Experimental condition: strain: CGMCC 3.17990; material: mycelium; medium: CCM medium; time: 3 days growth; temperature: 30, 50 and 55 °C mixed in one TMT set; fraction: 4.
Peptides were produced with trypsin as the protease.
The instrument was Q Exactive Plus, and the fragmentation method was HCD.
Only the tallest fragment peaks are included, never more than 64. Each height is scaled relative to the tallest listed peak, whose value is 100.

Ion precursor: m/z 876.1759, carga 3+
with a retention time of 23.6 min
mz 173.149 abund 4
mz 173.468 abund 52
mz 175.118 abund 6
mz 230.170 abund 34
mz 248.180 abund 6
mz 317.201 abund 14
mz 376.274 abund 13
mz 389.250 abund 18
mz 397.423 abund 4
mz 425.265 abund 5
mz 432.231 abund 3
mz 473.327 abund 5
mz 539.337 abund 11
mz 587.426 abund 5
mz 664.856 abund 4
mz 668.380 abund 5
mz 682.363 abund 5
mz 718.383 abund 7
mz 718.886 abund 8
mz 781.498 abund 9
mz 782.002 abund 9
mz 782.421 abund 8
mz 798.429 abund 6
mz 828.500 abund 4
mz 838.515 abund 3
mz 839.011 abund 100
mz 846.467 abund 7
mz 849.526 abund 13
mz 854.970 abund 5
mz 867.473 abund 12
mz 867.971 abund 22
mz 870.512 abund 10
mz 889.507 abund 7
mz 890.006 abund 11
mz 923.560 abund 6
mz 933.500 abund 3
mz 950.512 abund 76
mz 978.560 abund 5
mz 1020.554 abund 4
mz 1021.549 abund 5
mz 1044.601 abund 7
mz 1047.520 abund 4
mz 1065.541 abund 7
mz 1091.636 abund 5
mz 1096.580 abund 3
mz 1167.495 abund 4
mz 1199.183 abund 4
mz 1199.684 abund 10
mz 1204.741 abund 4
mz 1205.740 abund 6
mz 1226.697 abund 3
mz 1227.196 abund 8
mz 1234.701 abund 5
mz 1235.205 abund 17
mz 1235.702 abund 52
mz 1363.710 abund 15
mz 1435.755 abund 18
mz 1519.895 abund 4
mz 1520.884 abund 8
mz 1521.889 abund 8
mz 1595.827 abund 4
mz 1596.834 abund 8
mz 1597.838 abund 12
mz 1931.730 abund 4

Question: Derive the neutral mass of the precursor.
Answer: Subtract 1.00728 from the m/z and multiply the result by 3: 2625.506 Da.

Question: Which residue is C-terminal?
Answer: K = lysine.

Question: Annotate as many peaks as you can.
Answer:
| m/z | ion |
|---|---|
| 230.170 | whole tag |
| 376.274 | y1 |
| 425.265 | b3(2+) |
| 539.337 | y2 |
| 587.426 | b1 |
| 668.380 | y3 |
| 781.498 | b7(2+) |
| 782.002 | b7(2+) iso1 |
| 782.421 | y4 |
| 839.011 | b8(2+) |
| 849.526 | b3 |
| 889.507 | y11(2+) |
| 890.006 | y11(2+) iso1 |
| 950.512 | y6 |
| 978.560 | b4 |
| 1020.554 | y13(2+) |
| 1044.601 | b12(2+) |
| 1047.520 | y7-H2O |
| 1065.541 | y7 |
| 1204.741 | b6 |
| 1205.740 | b6 iso1 |

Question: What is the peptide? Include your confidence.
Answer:
- (tmt)-K(tmt)FDELLK(tmt)DPANEYK(tmt) (0.99)

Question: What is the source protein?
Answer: trimethyllysine dioxygenase (CTHT_0067480, G0SGT3, Chaetomium thermophilum), residues 408 to 421.